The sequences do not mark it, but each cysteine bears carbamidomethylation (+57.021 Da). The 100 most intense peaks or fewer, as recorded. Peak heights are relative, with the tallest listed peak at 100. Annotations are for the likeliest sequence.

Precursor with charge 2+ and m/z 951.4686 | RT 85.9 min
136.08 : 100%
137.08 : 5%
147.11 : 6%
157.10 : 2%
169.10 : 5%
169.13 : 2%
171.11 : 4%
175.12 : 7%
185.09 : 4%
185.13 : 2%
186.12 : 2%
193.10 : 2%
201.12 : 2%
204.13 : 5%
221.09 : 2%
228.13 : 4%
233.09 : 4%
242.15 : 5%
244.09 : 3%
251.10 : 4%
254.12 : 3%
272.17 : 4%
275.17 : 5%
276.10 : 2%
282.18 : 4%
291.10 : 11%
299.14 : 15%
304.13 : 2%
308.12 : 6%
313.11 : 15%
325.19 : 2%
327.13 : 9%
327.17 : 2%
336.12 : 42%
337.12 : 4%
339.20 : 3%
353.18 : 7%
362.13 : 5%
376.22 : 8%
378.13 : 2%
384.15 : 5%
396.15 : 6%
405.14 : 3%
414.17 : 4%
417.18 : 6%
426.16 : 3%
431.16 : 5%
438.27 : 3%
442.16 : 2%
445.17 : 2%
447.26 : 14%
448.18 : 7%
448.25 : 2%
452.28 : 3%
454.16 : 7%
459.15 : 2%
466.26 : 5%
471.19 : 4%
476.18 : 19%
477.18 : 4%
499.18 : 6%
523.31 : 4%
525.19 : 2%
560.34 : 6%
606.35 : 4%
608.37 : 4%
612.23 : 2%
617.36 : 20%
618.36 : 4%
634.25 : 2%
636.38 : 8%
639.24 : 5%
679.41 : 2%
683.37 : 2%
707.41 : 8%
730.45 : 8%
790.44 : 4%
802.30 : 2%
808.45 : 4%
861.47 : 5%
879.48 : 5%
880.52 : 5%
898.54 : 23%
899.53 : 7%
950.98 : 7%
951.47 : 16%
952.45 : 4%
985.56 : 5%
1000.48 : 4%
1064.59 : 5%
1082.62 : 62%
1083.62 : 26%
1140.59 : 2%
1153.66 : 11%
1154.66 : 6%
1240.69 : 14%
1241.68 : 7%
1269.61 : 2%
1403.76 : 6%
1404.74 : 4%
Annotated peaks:
imm(Y): 136.08
imm(Y) M+1: 137.08
y1: 147.11
int(PS-CO): 157.10
int(AP): 169.10
int(LG): 171.11
int(PS): 185.09
int(AL): 185.13
y2-H2O: 186.12
int(GY-CO): 193.10
y2: 204.13
int(GY): 221.09
int(YS-H2O): 233.09
int(ALG): 242.15
int(YS): 251.10
y3: 275.17
int(PAL): 282.18
int(YY-CO): 299.14
a3: 308.12
int(YY): 327.13
b3: 336.12
b3 M+1: 337.12
int(PALG): 339.20
int(APSP): 353.18
y4: 376.22
int(GYY): 384.15
int(YYS-H2O): 396.15
int(YYS): 414.17
y5: 447.26
int(PALGL): 452.28
int(PSPAL): 466.26
a4: 471.19
b4: 499.18
y6: 560.34
y7: 617.36
y8: 730.45
b7-H2O: 802.30
y10: 898.54
y10 M+1: 899.53
y11: 985.56
y12: 1082.62
y12 M+1: 1083.62
y13: 1153.66
y13 M+1: 1154.66
y14: 1240.69
y15: 1403.76
Best candidate: N[+0.9840]GYYYSAPSPALGLATAGK (secure, 98%)
PTMs: deamidation on N1 | Formula: C87H128N20O28 | Monoisotopic mass: 1900.9207 Da | Precursor mass error: +1.0 ppm | Backbone bonds with an ion: 15 of 18 | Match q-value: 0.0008 | Measured neutral mass: 1900.923 Da

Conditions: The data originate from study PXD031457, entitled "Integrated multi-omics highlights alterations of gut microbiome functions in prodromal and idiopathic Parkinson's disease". Sample details: organism: human gut metagenome; material: feces. The protein sample was treated with trypsin for digestion. Acquisition instrument: Q Exactive HF.